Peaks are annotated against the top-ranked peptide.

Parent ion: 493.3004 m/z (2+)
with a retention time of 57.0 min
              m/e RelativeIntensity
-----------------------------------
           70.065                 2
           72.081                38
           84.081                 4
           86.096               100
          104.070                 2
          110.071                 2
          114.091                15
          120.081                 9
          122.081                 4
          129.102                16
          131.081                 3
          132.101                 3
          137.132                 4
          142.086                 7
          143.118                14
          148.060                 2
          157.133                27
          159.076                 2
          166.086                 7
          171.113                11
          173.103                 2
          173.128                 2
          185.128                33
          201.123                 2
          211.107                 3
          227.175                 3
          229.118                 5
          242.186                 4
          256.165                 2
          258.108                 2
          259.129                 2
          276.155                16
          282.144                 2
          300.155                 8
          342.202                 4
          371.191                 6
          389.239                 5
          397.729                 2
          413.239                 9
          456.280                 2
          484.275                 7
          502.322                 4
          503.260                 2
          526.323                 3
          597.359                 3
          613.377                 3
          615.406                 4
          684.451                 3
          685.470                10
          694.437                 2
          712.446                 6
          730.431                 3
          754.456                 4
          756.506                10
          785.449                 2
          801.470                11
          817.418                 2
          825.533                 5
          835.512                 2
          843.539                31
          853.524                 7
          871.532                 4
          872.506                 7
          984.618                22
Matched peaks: y1 = 148.060; y2 = 276.155; y3 = 389.239; y4 = 502.322; y5 = 615.406; y6 = 730.431; y7 = 801.470; y8 = 872.506; b2 = 185.128; b3 = 256.165; b4 = 371.191; b5 = 484.275; b6 = 597.359; y2-17 = 259.129; a2 = 157.133; a5 = 456.280; internal DI-28 = 201.123; internal IL = 227.175; internal DI = 229.118; internal IK = 242.186; internal AAD = 258.108; internal ADI = 300.155; internal DIL = 342.202; internal ADIL = 413.239; Imm-K-17 = 84.081; Imm-L/I = 86.096
Top hit: IAADILIKE
P(correct): 99%
Mods: none
Formula: C45H80N10O14
Calculated monoisotopic mass: 984.5855 Da
Intensity explained: 51%
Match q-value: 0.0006
Precursor neutral mass: 984.586 Da
Residues whose order the peaks leave open: none

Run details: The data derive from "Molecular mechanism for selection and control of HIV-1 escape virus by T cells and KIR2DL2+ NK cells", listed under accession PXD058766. Organisms in this study: Homo sapiens and Human immunodeficiency virus 1. Recorded for this sample: strain: CD4.221-C*12:02; material: B lymphoblastoid cells; treatment: HIV-1 NL4-3 infection; genotype: virus wild type; time: 3 days post infection; extract: HLA class I peptides (W6/32 immunoprecipitation); fraction: odd fraction pool. Sample preparation did not include digestion with a protease. Which instrument? Q Exactive HF.